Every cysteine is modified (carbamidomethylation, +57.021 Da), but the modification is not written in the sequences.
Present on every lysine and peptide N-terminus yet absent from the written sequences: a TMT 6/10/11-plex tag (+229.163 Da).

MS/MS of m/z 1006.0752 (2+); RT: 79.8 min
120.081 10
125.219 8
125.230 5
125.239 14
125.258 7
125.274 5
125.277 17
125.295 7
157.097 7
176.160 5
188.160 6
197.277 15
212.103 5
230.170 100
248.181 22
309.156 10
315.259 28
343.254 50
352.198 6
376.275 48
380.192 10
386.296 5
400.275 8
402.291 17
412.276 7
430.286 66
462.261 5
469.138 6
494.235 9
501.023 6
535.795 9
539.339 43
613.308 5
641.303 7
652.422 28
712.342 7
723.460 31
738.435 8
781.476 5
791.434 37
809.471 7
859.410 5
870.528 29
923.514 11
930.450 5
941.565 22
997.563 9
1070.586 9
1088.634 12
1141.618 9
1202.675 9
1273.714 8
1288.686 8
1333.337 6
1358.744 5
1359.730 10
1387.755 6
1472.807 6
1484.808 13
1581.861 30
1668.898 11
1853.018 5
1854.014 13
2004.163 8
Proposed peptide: LSPPNANFAFALYK - 0.99
Molecular formula: C91[13C]8H149N19[15N]2O23
Precursor mass error: +0.7 ppm
Matched intensity: 76%
Cleavages seen: 13 of 13
Order not shown by the fragments: none
Annotated peaks:
y(1): 376.275
y(2): 539.339
y(3): 652.422
y(4): 723.460
y(5): 870.528
y(6): 941.565
y(7): 1088.634
y(8): 1202.675
y(9): 1273.714
y(10): 1387.755
y(11): 1484.808
y(12): 1581.861
y(12)++: 791.434
y(13): 1668.898
b(1): 343.254
b(2): 430.286
b(5): 738.435
b(6): 809.471
b(7): 923.514
b(8): 1070.586
b(9): 1141.618
b(10): 1288.686
b(11): 1359.730
b(12): 1472.807
b(2)-H2O: 412.276
a(1): 315.259
a(2): 402.291
a(6): 781.476
precursor-NH3++: 997.563
internal PN: 212.103
internal PPN: 309.156
internal PPNA: 380.192
internal PPNAN: 494.235
internal PPNANF: 641.303
immonium F: 120.081
tag ion: 230.170

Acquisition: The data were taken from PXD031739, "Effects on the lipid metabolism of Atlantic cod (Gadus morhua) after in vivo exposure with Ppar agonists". This sample is of Gadus morhua origin. Digestion: trypsin. Spectra were recorded on Q Exactive using HCD fragmentation.